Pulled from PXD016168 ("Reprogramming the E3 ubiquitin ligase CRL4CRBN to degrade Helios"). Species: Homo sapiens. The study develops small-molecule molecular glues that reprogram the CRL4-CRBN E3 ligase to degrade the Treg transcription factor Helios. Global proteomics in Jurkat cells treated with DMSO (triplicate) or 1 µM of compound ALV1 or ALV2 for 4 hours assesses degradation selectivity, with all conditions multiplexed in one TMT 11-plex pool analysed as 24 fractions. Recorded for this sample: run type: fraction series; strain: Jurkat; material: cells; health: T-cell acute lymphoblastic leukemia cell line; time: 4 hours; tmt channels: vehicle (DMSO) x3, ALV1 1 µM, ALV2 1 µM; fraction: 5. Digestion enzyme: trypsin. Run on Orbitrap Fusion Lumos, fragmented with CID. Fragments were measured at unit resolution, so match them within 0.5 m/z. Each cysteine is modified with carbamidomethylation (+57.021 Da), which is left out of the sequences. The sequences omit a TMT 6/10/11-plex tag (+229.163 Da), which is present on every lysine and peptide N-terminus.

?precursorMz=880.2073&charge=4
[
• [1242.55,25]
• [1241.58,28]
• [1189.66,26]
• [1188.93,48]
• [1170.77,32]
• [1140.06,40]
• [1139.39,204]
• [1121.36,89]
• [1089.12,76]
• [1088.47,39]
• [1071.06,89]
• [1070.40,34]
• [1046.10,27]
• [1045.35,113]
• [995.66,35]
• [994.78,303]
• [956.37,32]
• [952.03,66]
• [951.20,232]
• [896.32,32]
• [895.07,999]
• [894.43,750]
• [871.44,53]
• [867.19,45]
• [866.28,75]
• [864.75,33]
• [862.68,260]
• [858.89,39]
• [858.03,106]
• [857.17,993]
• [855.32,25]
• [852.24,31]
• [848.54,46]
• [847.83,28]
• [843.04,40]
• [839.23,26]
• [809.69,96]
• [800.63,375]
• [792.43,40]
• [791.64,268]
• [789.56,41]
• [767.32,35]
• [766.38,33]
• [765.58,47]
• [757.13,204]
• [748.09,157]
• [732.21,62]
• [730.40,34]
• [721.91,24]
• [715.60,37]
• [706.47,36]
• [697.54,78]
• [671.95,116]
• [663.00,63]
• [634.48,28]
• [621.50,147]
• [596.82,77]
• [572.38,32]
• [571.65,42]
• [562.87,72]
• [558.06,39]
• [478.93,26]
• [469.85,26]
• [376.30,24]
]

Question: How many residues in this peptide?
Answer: Residue count: 26.

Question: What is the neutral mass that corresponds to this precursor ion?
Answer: Neutral mass = 4 × (m/z − 1.00728) = 3516.800 Da.

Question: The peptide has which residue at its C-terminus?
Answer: That is lysine (K).

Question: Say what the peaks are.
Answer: {"376.30": "y1 +K", "894.43": "y13 2+", "951.20": "y14 2+ +I", "994.78": "y15 2+ +S", "1045.35": "y16 2+ +T", "1139.39": "y18 2+ +TS", "855.32": "b5", "956.37": "b6 +T", "1241.58": "b8 +WV", "621.50": "b8 2+", "671.95": "b9 2+ +T", "809.69": "b12 2+ +STS", "800.63": "b12-H2O 2+", "857.17": "b13-H2O 2+", "1242.55": "b8 isotope"}

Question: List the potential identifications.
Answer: HLCTNTWVTSTSIPIDTDEERPVM[Oxidation]LK
Assignment confidence: almost certain

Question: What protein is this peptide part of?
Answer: Inositol 1,4,5-trisphosphate-gated calcium channel ITPR2 (ITPR2, Q14571), residues 391 to 416.

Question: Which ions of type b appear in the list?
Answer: b5, b6, b8, b9 and b12.

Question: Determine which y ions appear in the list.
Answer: y1, y13, y14, y15, y16 and y18.

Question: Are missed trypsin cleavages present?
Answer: Zero missed sites.